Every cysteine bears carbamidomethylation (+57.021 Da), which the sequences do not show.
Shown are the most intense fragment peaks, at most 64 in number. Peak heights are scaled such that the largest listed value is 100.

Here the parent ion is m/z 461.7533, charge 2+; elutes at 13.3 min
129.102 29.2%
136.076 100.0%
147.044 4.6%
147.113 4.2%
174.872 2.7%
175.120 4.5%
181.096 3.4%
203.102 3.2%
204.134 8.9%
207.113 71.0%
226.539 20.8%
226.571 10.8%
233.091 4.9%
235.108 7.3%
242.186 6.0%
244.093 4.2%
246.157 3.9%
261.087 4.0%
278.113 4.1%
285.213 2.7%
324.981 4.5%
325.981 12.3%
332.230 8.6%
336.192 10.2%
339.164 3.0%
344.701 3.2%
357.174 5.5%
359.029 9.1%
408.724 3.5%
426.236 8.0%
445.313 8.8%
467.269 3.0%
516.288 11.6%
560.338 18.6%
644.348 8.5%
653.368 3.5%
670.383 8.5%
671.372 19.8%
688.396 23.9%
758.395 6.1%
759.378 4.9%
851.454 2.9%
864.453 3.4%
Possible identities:
* AYQDLKGK: 0.99
Chemical formula: C41H67N11O13; Calculated monoisotopic mass: 921.4920 Da; Explained intensity: 73%; Taxon: Fervidobacterium pennivorans
Peak assignments:
136.076  Imm-Y
207.113  a2
129.102  y1-H2O
688.396  y6
671.372  y6-NH3
560.338  y5
336.192  y6-NH3++
204.134  y2
445.313  y4
332.230  y3
670.383  y6-H2O
426.236  y7++
235.108  b2
758.395  b7-H2O
242.186  LK internal
357.174  QDL internal
759.378  b7-NH3
147.113  y1
244.093  QD internal
344.701  y6++
851.454  y7

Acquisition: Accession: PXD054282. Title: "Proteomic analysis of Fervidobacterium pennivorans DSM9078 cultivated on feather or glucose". Species: Fervidobacterium pennivorans DSM 9078. Experimental condition: strain: DSM 9078; genome: CP003260. For digestion, trypsin was used. Spectra were acquired on Orbitrap Exploris 480.